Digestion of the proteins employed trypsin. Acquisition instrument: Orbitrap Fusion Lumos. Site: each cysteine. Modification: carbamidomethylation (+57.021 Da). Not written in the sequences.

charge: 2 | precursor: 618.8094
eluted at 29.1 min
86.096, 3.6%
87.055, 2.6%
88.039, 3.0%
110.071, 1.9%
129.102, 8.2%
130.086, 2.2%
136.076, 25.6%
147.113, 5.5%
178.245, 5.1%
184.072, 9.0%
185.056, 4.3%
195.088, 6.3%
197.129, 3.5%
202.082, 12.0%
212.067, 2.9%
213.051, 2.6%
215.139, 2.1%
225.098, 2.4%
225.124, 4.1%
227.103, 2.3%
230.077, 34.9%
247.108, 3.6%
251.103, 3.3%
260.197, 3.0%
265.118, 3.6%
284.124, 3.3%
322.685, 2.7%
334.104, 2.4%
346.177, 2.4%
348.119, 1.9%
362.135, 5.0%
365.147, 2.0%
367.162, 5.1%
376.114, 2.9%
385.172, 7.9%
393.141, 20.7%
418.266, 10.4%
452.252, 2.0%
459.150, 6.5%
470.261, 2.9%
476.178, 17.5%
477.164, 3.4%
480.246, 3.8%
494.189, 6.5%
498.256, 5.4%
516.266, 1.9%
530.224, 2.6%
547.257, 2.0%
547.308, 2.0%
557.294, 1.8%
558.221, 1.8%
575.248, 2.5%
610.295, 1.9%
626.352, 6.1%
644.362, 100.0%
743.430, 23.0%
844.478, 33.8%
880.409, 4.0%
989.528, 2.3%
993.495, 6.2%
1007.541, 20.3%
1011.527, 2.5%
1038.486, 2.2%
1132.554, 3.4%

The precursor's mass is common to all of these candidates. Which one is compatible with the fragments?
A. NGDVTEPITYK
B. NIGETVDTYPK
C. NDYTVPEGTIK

C, NDYTVPEGTIK.

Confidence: near certain
Matched peaks: [(86.096, "Imm-L/I"), (87.055, "a1+"), (88.039, "Imm-D"), (129.102, "y1-H2O+"), (130.086, "y1-NH3+"), (136.076, "Imm-Y"), (147.113, "y1+"), (197.129, "internal VP"), (202.082, "a2+"), (212.067, "b2-H2O+"), (213.051, "b2-NH3+"), (215.139, "internal TI"), (227.103, "internal PE"), (230.077, "b2+"), (247.108, "internal YT-H2O"), (260.197, "y2+"), (265.118, "internal YT"), (284.124, "internal PEG"), (322.685, "y6++"), (365.147, "a3+"), (376.114, "b3-NH3+"), (385.172, "internal PEGT"), (393.141, "b3+"), (418.266, "y4+"), (476.178, "b4-H2O+"), (477.164, "b4-NH3+"), (494.189, "b4+"), (498.256, "internal PEGTI"), (547.308, "y5+"), (575.248, "b5-H2O+"), (610.295, "p-NH3++"), (626.352, "y6-H2O+"), (644.362, "y6+"), (743.430, "y7+"), (844.478, "y8+"), (989.528, "y9-H2O+"), (1007.541, "y9+")]